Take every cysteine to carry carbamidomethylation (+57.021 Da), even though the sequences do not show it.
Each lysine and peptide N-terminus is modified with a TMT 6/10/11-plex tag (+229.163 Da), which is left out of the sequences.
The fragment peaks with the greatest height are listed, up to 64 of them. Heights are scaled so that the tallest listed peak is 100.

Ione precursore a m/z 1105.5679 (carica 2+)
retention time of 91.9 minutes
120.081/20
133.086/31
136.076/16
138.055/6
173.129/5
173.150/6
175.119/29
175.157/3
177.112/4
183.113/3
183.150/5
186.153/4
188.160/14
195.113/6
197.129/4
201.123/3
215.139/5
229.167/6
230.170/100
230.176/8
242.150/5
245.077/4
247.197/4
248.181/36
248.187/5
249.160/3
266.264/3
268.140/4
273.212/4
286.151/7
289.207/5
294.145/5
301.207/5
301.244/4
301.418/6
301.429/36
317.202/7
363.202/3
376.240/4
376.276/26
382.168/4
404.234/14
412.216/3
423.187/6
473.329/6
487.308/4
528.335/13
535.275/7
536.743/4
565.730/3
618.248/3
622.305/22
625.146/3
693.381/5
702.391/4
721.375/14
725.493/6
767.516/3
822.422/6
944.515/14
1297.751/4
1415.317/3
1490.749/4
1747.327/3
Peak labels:
175.119,y1 +R
702.391,y6
944.515,y8 +EL
317.202,b1 +S
404.234,b2 +S
535.275,b3 +M
622.305,b4 +S
721.375,b5 +V
822.422,b6 +T
286.151,y2-NH3
289.207,a1
376.240,a2
693.381,a5
230.170,tag ion
Shortlist:
1. SSMSVTSLEDELQASIQR | near certain, 99%
Modifications: only the fixed ones; Elemental formula: C88[13C]4H157N24[15N]O35S; Monoisotopic mass: 2209.1099 Da; Mass error: +5.1 ppm; Share of listed intensity explained: 39%; Bonds covered: 9 of 17; Taxon: Mus musculus

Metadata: Sample species: Mus musculus. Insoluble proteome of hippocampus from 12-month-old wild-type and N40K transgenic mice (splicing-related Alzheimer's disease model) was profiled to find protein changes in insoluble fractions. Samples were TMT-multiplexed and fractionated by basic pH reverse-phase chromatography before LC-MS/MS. Experimental condition: run type: fraction series; material: hippocampus; time: 12 months of age; extract: RIPA-insoluble fraction (8 M urea, 2% SDS); tmt mix: wild type and N40K transgenic; fraction: 35. The protein sample was treated with trypsin for digestion. Instrument = Q Exactive HF; fragmentation = HCD.